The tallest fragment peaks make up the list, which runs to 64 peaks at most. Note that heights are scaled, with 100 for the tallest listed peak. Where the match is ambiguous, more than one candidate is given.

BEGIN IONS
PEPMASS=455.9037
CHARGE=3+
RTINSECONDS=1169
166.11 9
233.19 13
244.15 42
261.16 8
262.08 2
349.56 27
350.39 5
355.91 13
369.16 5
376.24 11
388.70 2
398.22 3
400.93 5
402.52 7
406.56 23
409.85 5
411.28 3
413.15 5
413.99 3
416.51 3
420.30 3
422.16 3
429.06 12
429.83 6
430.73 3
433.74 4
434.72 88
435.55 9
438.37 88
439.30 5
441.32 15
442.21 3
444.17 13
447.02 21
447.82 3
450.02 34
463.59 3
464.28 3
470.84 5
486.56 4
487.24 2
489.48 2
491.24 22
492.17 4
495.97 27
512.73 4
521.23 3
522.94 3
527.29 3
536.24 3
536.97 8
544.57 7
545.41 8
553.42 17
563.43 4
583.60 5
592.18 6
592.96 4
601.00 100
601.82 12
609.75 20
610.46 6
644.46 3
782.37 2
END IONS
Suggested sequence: FLDDRRTPAKM[+15.9949] (99%)
Formula: C58H96N18O18S; Calculated mass: 1364.6871 Da; Organism: Homo sapiens; Neutral mass: 1364.689 Da; Specificity: one end was not made by the enzyme; Order not fixed by the main ion series: T7-K10
Fragment annotation: y1 at 166.11, y5 at 563.43, y7++ at 438.37, y8++ at 495.97, y9++ at 553.42, y10++ at 609.75, b2 at 261.16, b3 at 376.24, b4 at 491.24, b10++ at 601.00, a2 at 233.19, parent-H2O+++ at 450.02, b4 M+1 at 492.17

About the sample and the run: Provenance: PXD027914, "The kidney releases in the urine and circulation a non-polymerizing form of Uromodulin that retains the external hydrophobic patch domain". The material is from Homo sapiens. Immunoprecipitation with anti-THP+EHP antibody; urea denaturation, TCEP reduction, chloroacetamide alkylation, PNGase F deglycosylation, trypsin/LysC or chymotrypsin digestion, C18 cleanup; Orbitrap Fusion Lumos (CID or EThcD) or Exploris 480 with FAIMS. Conditions of this sample: method: Orbitrap Fusion Lumos, chymotrypsin digest, CID. Peptides were produced with chymotrypsin as the protease. Fragmented using CID. Fragment tolerance: 0.5 m/z.